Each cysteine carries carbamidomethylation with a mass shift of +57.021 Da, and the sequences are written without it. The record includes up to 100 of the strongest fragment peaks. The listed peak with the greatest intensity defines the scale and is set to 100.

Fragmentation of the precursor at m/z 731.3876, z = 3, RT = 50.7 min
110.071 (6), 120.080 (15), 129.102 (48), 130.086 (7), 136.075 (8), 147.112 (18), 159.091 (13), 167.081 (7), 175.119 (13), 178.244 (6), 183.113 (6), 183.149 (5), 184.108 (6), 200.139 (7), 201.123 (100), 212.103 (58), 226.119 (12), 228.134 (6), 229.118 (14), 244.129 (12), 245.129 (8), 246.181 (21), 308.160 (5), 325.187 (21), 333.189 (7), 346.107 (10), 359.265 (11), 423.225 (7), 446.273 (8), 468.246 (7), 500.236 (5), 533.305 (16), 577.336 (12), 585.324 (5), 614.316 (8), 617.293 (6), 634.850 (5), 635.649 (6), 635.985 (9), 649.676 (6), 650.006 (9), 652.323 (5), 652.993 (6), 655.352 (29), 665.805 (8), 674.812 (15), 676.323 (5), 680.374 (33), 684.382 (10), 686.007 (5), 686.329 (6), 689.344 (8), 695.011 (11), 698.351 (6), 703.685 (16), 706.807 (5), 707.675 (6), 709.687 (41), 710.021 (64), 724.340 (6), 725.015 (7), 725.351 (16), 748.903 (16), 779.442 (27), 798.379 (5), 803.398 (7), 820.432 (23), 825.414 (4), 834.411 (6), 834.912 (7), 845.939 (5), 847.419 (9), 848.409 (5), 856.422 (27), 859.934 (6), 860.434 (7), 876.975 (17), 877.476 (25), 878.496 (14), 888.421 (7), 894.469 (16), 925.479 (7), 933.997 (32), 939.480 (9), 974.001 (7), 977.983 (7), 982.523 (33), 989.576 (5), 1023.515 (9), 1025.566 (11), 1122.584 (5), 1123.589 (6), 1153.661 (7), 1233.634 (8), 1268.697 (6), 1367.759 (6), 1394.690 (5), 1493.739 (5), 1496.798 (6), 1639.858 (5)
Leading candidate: DLPNIE[+14.0157]EVDKFFKEDIVK
Probability correct: 90%
Modifications: methylation on E6
Calculated mass: 2191.1413 Da
Mass error: -0.1 ppm
Bond coverage: 14 of 17
Order not shown by the fragments: D1-L2, F12-E14
Fragment annotation: 201.123 = a2, 129.102 = y1-H2O, 982.523 = y16++, 933.997 = y15++, 655.352 = y16+++, 877.476 = y14++ iso1, 820.432 = y13++, 246.181 = y2, 325.187 = int(LPN), 147.112 = y1, 876.975 = y14++, 748.903 = y12++, 120.080 = Imm-F, 229.118 = b2, 878.496 = y7, 577.336 = y9++, 1025.566 = y8, 359.265 = y3, 684.382 = y11++, 130.086 = y1-NH3, 925.479 = y15-NH3++, 860.434 = b14++ iso1, 468.246 = int(PNIE[+14.0157]), 1153.661 = y9, 1367.759 = y11, 1268.697 = y10, 859.934 = b14++, 1496.798 = y12, 500.236 = int(NIE[+14.0157]E), 1639.858 = y13, 585.324 = y5-H2O, 634.850 = y10++, 308.160 = b3-H2O

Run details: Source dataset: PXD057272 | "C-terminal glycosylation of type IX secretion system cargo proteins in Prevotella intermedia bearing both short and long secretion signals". Sample: Prevotella intermedia ATCC 25611 = DSM 20706. Recorded for this sample: strain: ATCC 25611; medium: brain-heart infusion and tryptic soy broth with hemin, vitamin K and cysteine; time: 24 h growth. The digestion used trypsin. The data come from Orbitrap Fusion Lumos.